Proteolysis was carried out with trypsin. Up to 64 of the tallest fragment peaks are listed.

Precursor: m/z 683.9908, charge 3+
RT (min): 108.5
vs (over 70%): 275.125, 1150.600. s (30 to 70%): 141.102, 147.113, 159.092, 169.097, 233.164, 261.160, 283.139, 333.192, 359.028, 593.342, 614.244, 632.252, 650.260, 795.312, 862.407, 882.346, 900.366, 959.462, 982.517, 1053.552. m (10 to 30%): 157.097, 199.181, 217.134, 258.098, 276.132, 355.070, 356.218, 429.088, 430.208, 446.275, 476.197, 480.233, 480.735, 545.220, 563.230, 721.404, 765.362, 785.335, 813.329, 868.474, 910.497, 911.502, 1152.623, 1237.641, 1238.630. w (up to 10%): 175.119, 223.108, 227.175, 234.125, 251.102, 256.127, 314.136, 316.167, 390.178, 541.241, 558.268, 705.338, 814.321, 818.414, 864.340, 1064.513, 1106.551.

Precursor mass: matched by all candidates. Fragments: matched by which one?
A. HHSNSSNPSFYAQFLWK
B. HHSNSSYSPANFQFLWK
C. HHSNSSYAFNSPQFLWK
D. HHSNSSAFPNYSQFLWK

B, namely HHSNSSYSPANFQFLWK. Matched b and y ions per candidate: 9 for A, 16 for B, 11 for C and 9 for D.

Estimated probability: 99%
Annotation: 147.113 [y1], 333.192 [y2], 446.275 [y3], 593.342 [y4], 721.404 [y5], 868.474 [y6], 982.517 [y7], 1053.552 [y8], 1150.600 [y9], 1237.641 [y10], 275.125 [b2], 476.197 [b4], 563.230 [b5], 650.260 [b6], 813.329 [b7], 900.366 [b8], 316.167 [y2-NH3], 545.220 [b5-H2O], 632.252 [b6-H2O], 795.312 [b7-H2O], 882.346 [b8-H2O], 785.335 [a7], 141.102 [int(PA-CO)], 169.097 [int(PA)], 223.108 [int(SY-CO)], 233.164 [int(FL-CO)], 251.102 [int(SY)], 256.127 [int(SPA)], 261.160 [int(FL)], 276.132 [int(FQ)], 283.139 [int(PAN)], 390.178 [int(NFQ)], 430.208 [int(PANF)], 558.268 [int(PANFQ)], 705.338 [int(PANFQF)], 159.092 [imm(W)]